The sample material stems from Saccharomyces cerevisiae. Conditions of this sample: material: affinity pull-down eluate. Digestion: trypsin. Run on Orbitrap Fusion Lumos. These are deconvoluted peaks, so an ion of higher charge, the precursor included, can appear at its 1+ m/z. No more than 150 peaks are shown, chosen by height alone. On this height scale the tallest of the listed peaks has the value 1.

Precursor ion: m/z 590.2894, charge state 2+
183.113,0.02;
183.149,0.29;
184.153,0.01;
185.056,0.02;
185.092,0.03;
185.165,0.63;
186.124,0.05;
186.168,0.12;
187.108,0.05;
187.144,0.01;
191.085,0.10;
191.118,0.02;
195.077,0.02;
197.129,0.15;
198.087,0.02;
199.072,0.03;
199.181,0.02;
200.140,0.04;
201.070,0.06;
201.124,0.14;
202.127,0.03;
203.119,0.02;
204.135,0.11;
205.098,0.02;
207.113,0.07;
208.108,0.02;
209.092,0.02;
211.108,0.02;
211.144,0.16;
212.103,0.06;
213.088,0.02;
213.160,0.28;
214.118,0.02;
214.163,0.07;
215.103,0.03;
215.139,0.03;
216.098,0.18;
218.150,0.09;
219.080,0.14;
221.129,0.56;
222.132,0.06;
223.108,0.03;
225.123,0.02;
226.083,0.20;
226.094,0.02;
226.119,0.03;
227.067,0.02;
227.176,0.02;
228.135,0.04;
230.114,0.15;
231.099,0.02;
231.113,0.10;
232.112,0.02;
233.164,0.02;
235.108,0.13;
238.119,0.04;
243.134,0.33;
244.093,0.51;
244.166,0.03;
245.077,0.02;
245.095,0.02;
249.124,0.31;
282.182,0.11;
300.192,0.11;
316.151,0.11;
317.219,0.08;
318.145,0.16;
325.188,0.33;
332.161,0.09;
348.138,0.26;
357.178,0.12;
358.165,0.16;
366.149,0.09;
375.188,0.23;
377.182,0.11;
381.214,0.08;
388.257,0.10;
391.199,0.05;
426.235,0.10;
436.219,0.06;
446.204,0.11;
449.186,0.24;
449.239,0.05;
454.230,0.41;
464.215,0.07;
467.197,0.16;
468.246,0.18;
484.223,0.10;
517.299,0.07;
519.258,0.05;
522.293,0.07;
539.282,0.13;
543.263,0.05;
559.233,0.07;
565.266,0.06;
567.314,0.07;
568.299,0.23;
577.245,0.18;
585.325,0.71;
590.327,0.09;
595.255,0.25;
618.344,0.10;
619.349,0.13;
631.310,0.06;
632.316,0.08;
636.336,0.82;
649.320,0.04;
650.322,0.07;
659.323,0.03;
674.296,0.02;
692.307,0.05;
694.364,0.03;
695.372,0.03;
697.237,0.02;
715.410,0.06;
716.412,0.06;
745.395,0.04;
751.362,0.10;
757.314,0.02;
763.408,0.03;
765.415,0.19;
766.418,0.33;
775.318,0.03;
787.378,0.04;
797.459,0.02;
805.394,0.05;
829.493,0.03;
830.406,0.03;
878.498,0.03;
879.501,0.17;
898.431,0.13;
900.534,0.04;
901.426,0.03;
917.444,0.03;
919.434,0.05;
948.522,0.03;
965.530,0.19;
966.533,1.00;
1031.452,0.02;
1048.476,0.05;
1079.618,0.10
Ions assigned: 375.188 is y3+ +NEI; 585.325 is y5+ +PI; 219.080 is b2+ +MS; 366.149 is b3+ +F; 467.197 is b4+ +T; 595.255 is b5+ +Q; 692.307 is b6+ +P; 805.394 is b7+ +I; 919.434 is b8+ +N; 1048.476 is b9+ +E; 243.134 is y2-H2O+; 357.178 is y3-H2O+; 358.165 is y3-NH3+; 567.314 is y5-H2O+; 568.299 is y5-NH3+; 695.372 is y6-H2O+; 201.070 is b2-H2O+; 348.138 is b3-H2O+; 449.186 is b4-H2O+; 577.245 is b5-H2O+; 674.296 is b6-H2O+; 787.378 is b7-H2O+; 901.426 is b8-H2O+; 1031.452 is b9-NH3+; 191.085 is a2+; 325.188 is internal-PIN; 377.182 is internal-FTQ; 454.230 is internal-PINE; 464.215 is internal-SFTQ
Possible peptides:
- MSFTQPINEI, high, 99%
Mods: none
Elemental formula: C52H82N12O17S
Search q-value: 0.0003
Organism: Saccharomyces cerevisiae